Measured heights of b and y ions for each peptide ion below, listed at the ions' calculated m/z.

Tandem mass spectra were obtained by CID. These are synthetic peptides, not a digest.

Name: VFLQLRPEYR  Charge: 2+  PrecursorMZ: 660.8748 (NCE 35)
247.1441 <6> (b2+)
338.1823 <78> (y2+)
360.2282 <2> (b3+)
379.2396 <1> (b6++)
417.2350 <2> (y6++)
467.2249 <1> (y3+)
481.2643 <1> (y7++)
488.2867 <2> (b4+)
492.2873 <1> (b8++)
537.8063 <4> (y8++)
564.2776 <23> (y4+)
601.3708 <2> (b5+)
611.3406 <2> (y9++)
720.3787 <2> (y5+)
757.4719 <16> (b6+)
833.4628 <1> (y6+)
854.5247 <2> (b7+)
961.5214 <1> (y7+)
983.5673 <100> (b8+)
1074.6055 <1> (y8+)
1146.6306 <10> (b9+)
1221.6738 <1> (y9+)

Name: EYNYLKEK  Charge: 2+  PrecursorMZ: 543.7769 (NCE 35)
259.1708 <5> (y4++)
276.1554 <22> (y2+)
293.1132 <10> (b2+)
397.7240 <11> (y6++)
404.2504 <32> (y3+)
406.2029 <4> (b6++)
407.1561 <11> (b3+)
470.7242 <14> (b7++)
479.2556 <100> (y7++)
517.3344 <80> (y4+)
570.2195 <12> (b4+)
680.3978 <35> (y5+)
683.3035 <11> (b5+)
794.4407 <51> (y6+)
811.3985 <7> (b6+)
940.4411 <32> (b7+)
957.5040 <8> (y7+)

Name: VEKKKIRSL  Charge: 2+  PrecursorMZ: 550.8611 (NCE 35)
219.1339 <1> (y2+)
229.1183 <4> (b2+)
243.1577 <6> (b4++)
307.2052 <1> (b5++)
357.2133 <4> (b3+)
372.7581 <4> (y6++)
375.2350 <10> (y3+)
436.8056 <100> (y7++)
441.7978 <19> (b7++)
485.3082 <60> (b4+)
485.3138 <60> (b8++)
488.3191 <22> (y4+)
501.3269 <16> (y8++)
613.4032 <5> (b5+)
616.4141 <49> (y5+)
726.4872 <4> (b6+)
744.5090 <45> (y6+)
872.6040 <8> (y7+)
882.5883 <1> (b7+)
969.6204 <2> (b8+)
1001.6466 <1> (y8+)

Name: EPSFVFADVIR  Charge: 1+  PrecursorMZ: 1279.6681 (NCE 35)
387.2714 <4> (y3+)
502.2984 <1> (y4+)
560.2715 <1> (b5+)
573.3355 <1> (y5+)
707.3399 <1> (b6+)
720.4039 <1> (y6+)
778.3770 <1> (b7+)
819.4723 <1> (y7+)
893.4039 <1> (b8+)
966.5407 <3> (y8+)
992.4724 <2> (b9+)
1053.5728 <20> (y9+)
1105.5564 <1> (b10+)
1150.6255 <100> (y10+)

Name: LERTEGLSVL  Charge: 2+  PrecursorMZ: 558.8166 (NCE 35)
231.1703 <10> (y2+)
243.1339 <3> (b2+)
315.1663 <1> (b5++)
318.2024 <14> (y3+)
343.6770 <1> (b6++)
399.2350 <6> (b3+)
400.2191 <3> (b7++)
431.2864 <2> (y4+)
437.7533 <1> (y8++)
443.7351 <13> (b8++)
488.3079 <4> (y5+)
493.2693 <100> (b9++)
500.2827 <4> (b4+)
502.2746 <3> (y9++)
617.3505 <2> (y6+)
629.3253 <10> (b5+)
686.3468 <3> (b6+)
718.3981 <3> (y7+)
799.4308 <55> (b7+)
874.4993 <5> (y8+)
886.4629 <30> (b8+)
985.5313 <17> (b9+)
1003.5419 <1> (y9+)

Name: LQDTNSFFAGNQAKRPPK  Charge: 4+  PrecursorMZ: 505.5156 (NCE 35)
147.1128 <1> (y1+)
166.4447 <1> (y4+++)
171.1128 <1> (y3++)
209.1430 <1> (y5+++)
232.8220 <1> (y6+++)
242.1499 <3> (b2+)
244.1656 <2> (y2+)
249.1634 <1> (y4++)
313.2108 <1> (y5++)
313.5225 <1> (y8+++)
332.5297 <1> (y9+++)
341.2183 <2> (y3+)
356.2087 <4> (y10+++)
357.1768 <2> (b3+)
405.2315 <20> (y11+++)
454.2543 <8> (y12+++)
458.2245 <2> (b4+)
469.7802 <7> (y8++)
483.2650 <6> (y13+++)
497.3195 <20> (y4+)
498.2909 <17> (y9++)
521.2793 <1> (y14+++)
533.8094 <23> (y10++)
560.2814 <2> (b15+++)
572.2675 <4> (b5+)
593.3042 <18> (y16+++)
607.3436 <100> (y11++)
625.4144 <3> (y5+)
635.9904 <3> (y17+++)
659.2995 <18> (b6+)
680.8779 <4> (y12++)
696.4515 <1> (y6+)
724.3939 <2> (y13++)
781.4153 <1> (y14++)
806.3679 <8> (b7+)
824.5101 <1> (y7+)
831.9391 <1> (y15++)
839.9185 <1> (b15++)
888.4448 <1> (b16++)
889.4526 <1> (y16++)
936.9712 <1> (b17++)
938.5530 <1> (y8+)
953.4363 <1> (b8+)
953.4819 <1> (y17++)
995.5745 <1> (y9+)

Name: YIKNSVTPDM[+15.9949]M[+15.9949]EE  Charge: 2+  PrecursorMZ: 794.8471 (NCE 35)
277.1030 <2> (y2+)
277.1547 <2> (b2+)
353.2001 <1> (b6++)
405.2496 <1> (b3+)
424.1384 <2> (y3+)
452.2504 <1> (b8++)
519.2925 <4> (b4+)
571.1738 <8> (y4+)
583.2816 <1> (b10++)
606.3246 <3> (b5+)
656.7734 <15> (y11++)
656.7993 <15> (b11++)
686.2007 <4> (y5+)
705.3930 <57> (b6+)
713.3154 <3> (y12++)
721.3206 <6> (b12++)
783.2535 <100> (y6+)
806.4407 <65> (b7+)
884.3012 <93> (y7+)
903.4935 <2> (b8+)
983.3696 <4> (y8+)
1018.5204 <9> (b9+)
1070.4016 <3> (y9+)
1165.5558 <4> (b10+)
1184.4446 <9> (y10+)
1312.5396 <13> (y11+)
1312.5912 <13> (b11+)
1425.6237 <1> (y12+)
1441.6338 <1> (b12+)

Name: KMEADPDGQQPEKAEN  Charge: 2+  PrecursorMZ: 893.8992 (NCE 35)
260.1427 <1> (b2+)
262.1034 <1> (y2+)
333.1405 <1> (y3+)
389.1853 <3> (b3+)
460.2224 <3> (b4+)
461.2354 <4> (y4+)
472.2276 <1> (y8++)
500.7383 <1> (y9++)
558.2518 <5> (y10++)
575.2494 <88> (b5+)
590.2780 <1> (y5+)
599.2639 <1> (b11++)
606.7782 <1> (y11++)
663.7852 <1> (b12++)
664.2917 <1> (y12++)
672.3021 <1> (b6+)
687.3308 <24> (y6+)
699.8102 <1> (y13++)
727.8326 <3> (b13++)
763.3512 <17> (b14++)
764.3315 <4> (y14++)
787.3291 <40> (b7+)
815.3893 <2> (y7+)
827.8725 <50> (b15++)
829.8517 <8> (y15++)
844.3505 <3> (b8+)
943.4479 <1> (y8+)
972.4091 <11> (b9+)
1000.4694 <37> (y9+)
1100.4677 <35> (b10+)
1115.4963 <1> (y10+)
1197.5205 <2> (b11+)
1212.5491 <100> (y11+)
1326.5631 <10> (b12+)
1327.5760 <7> (y12+)
1398.6132 <5> (y13+)
1454.6580 <2> (b13+)
1525.6952 <1> (b14+)
1527.6558 <3> (y14+)
1654.7377 <1> (b15+)
1658.6963 <1> (y15+)

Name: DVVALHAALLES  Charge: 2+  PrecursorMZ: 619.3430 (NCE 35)
215.1026 <4> (b2+)
235.0925 <11> (y2+)
314.1711 <2> (b3+)
318.1792 <1> (b6++)
348.1765 <12> (y3+)
385.2082 <2> (b4+)
389.2163 <1> (b8++)
427.2425 <1> (y8++)
445.7584 <2> (b9++)
461.2606 <11> (y4+)
462.7611 <1> (y9++)
498.2922 <2> (b5+)
502.3004 <19> (b10++)
512.2953 <5> (y10++)
532.2977 <1> (y5+)
566.8217 <100> (b11++)
603.3348 <1> (y6+)
635.3511 <3> (b6+)
706.3882 <1> (b7+)
740.3937 <3> (y7+)
777.4254 <23> (b8+)
853.4778 <3> (y8+)
890.5094 <51> (b9+)
924.5149 <5> (y9+)
1003.5935 <60> (b10+)
1023.5833 <3> (y10+)
1132.6361 <1> (b11+)

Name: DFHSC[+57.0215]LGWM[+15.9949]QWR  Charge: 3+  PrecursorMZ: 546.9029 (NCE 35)
175.1190 <8> (y1+)
181.1028 <2> (y2++)
200.5844 <2> (b3++)
244.1004 <9> (b4++)
245.1321 <8> (y3++)
263.1026 <10> (b2+)
318.6497 <12> (y4++)
324.1158 <2> (b5++)
361.1983 <32> (y2+)
380.6578 <18> (b6++)
400.1616 <16> (b3+)
409.1685 <13> (b7++)
411.6894 <50> (y5++)
440.2001 <35> (y6++)
487.1936 <3> (b4+)
489.2568 <92> (y3+)
496.7422 <10> (y7++)
502.2082 <100> (b8++)
575.7259 <70> (b9++)
576.7575 <7> (y8++)
620.2735 <11> (y9++)
636.2922 <95> (y4+)
639.7552 <38> (b10++)
647.2242 <13> (b5+)
688.8030 <8> (y10++)
732.7948 <41> (b11++)
760.3083 <33> (b6+)
762.3372 <6> (y11++)
817.3298 <46> (b7+)
822.3716 <29> (y5+)
879.3930 <26> (y6+)
992.4771 <2> (y7+)
1003.4091 <15> (b8+)
1150.4445 <1> (b9+)
1152.5077 <1> (y8+)
1278.5031 <1> (b10+)

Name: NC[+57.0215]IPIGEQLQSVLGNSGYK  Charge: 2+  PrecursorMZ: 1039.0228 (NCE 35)
310.1761 <1> (y2+)
367.1976 <2> (y3+)
388.1649 <22> (b3+)
454.2296 <6> (y4+)
485.2177 <1> (b4+)
568.2725 <3> (y5+)
583.3142 <1> (y11++)
598.3018 <3> (b5+)
625.2940 <24> (y6+)
647.3435 <1> (y12++)
655.3232 <1> (b6+)
738.3781 <27> (y7+)
740.3755 <2> (y14++)
784.3658 <4> (b7+)
837.4465 <12> (y8+)
845.4440 <100> (y16++)
901.9860 <32> (y17++)
912.4244 <5> (b8+)
924.4785 <25> (y9+)
982.0013 <2> (y18++)
1025.5084 <6> (b9+)
1052.5371 <10> (y10+)
1153.5670 <9> (b10+)
1165.6212 <12> (y11+)
1240.5990 <3> (b11+)
1293.6797 <12> (y12+)
1339.6675 <9> (b12+)
1422.7223 <5> (y13+)
1452.7516 <9> (b13+)
1479.7438 <28> (y14+)
1509.7729 <2> (b14+)
1592.8279 <2> (y15+)
1623.8159 <2> (b15+)
1689.8806 <84> (y16+)
1710.8479 <2> (b16+)
1767.8694 <1> (b17+)
1802.9647 <3> (y17+)
1930.9327 <1> (b18+)